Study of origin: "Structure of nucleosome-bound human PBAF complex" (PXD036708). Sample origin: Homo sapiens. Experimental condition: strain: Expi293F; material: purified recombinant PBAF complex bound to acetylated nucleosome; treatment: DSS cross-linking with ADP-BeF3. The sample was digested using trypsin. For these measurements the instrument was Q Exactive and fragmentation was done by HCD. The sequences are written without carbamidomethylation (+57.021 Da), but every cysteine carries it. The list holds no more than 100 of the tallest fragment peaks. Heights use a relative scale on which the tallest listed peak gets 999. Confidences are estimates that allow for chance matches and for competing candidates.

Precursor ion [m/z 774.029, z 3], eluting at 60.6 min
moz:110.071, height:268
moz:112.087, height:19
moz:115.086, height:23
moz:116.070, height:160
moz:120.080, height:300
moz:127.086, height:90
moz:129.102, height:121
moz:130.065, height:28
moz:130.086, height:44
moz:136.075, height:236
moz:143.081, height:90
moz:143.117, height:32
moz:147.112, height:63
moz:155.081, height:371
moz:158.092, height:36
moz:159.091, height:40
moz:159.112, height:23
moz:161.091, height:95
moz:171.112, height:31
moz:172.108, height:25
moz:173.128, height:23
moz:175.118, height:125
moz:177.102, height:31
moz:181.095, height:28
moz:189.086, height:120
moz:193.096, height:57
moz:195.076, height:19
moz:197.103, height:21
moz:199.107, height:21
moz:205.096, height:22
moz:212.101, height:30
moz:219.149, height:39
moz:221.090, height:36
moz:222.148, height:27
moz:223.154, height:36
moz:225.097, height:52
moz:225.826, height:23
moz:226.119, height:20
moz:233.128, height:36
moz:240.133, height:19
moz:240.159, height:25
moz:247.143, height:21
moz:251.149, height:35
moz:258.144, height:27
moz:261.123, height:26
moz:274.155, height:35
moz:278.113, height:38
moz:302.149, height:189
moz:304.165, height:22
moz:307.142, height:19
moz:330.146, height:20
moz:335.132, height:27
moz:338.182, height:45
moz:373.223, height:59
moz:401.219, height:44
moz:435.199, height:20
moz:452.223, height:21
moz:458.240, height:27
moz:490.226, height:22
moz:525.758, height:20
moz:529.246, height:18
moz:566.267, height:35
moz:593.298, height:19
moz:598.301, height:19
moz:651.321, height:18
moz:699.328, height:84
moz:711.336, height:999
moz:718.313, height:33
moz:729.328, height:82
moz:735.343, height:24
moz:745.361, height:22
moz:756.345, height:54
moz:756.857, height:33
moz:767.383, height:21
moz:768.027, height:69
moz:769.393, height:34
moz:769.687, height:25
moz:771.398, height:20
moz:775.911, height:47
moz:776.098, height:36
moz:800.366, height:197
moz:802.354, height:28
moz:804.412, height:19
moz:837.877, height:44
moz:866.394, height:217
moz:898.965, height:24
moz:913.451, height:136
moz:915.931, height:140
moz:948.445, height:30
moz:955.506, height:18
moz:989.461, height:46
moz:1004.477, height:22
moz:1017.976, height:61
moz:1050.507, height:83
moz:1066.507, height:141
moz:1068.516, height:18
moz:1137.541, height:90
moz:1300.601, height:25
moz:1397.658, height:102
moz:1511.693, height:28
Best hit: STPGFVGYNPYSHLAYNNYR
ID confidence: confident, 99%
Alternative assignments: n/a
Modified residues: none; Formula: C107H146N28O31; Theoretical neutral mass: 2319.0709 Da; Bonds covered: 18 of 19; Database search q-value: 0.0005; Source protein: SWI/SNF-related matrix-associated actin-dependent regulator of chromatin subfamily E member 1 (SMARCE1, Q969G3); Residues: 21-40; Taxon: Homo sapiens; Neutral mass: 2319.065 Da; Specificity: one end was not made by the enzyme; Stretches of unproven order: S1-T2
Assigned peaks: 175.118 -> y1, 338.182 -> y2, 452.223 -> y3, 566.267 -> y4, 729.328 -> y5, 800.366 -> y6, 913.451 -> y7, 1050.507 -> y8, 525.758 -> y8²⁺, 1137.541 -> y9, 1300.601 -> y10, 1397.658 -> y11, 699.328 -> y11²⁺, 1511.693 -> y12, 756.345 -> y12²⁺, 837.877 -> y13²⁺, 866.394 -> y14²⁺, 915.931 -> y15²⁺, 989.461 -> y16²⁺, 1017.976 -> y17²⁺, 1066.507 -> y18²⁺, 711.336 -> y18³⁺, 189.086 -> b2, 490.226 -> b5, 158.092 -> y1-NH3, 435.199 -> y3-NH3, 161.091 -> a2, 258.144 -> a3, 768.027 -> precursor-H2O³⁺, 127.086 -> internal PG-CO, 155.081 -> internal PG, 171.112 -> internal TP-CO, 177.102 -> internal GF-CO, 181.095 -> internal TP-H2O, 193.096 -> internal GY-CO, 197.103 -> internal SH-CO, 199.107 -> internal TP, 205.096 -> internal GF, 212.101 -> internal NP, 219.149 -> internal FV-CO, 221.090 -> internal GY, 223.154 -> internal HL-CO, 225.097 -> internal SH, 233.128 -> internal PY-CO, 247.143 -> internal FV, 251.149 -> internal HL, 261.123 -> internal PY, 278.113 -> internal YN, 302.149 -> internal PGF, 304.165 -> internal GFV, 335.132 -> internal GYN, 401.219 -> internal PGFV, 458.240 -> internal PGFVG, 110.071 -> imm. H, 112.087 -> imm. R-NH3, 120.080 -> imm. F, 136.075 -> imm. Y